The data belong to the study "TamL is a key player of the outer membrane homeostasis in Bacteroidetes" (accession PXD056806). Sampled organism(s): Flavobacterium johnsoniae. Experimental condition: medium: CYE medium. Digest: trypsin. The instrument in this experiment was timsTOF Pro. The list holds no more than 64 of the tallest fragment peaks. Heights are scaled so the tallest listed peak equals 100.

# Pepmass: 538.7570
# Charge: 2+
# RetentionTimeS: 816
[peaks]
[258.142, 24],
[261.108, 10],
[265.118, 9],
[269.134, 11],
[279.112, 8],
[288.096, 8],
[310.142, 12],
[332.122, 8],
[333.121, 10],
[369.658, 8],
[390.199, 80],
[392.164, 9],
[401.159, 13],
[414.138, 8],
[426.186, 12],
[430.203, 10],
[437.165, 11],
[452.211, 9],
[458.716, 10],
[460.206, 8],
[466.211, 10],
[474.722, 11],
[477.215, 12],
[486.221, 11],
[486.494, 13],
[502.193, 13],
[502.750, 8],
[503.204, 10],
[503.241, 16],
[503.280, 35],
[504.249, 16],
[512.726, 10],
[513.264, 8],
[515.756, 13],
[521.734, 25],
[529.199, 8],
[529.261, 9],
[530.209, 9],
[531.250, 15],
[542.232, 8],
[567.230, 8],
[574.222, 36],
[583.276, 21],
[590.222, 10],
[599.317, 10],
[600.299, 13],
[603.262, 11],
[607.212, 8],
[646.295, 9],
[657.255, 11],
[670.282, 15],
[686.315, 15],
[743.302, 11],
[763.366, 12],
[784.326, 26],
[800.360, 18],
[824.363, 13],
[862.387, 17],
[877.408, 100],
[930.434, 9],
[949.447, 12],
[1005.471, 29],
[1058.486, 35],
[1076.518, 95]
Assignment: AGANYN(-nh3)INEK - probable
Elemental formula: C46H69N13O17
Calculated monoisotopic mass: 1075.4934 Da
Mass error: +5.6 ppm
Explained intensity: 42%
Bond coverage: 7 of 9
Protein: TonB-dependent Receptor Plug Domain (SAMN05444388_10978, A0A1M5S0F2)
Position in protein: 634-643
Organism: Flavobacterium johnsoniae
Neutral mass: 1075.499 Da
Peak assignments: y2-18 = 258.14; y3 = 390.20; y7-18(2+) = 430.20; y8-17(2+) = 466.21; y8(2+) = 474.72; b5 = 477.22; y9(2+) = 503.24; y4 = 503.28; b6 = 574.22; y5-17 = 583.28; y5 = 600.30; b7-17 = 670.28; y6 = 763.37; b8-17 = 784.33; y7 = 877.41; y8-18 = 930.43; y9 = 1005.47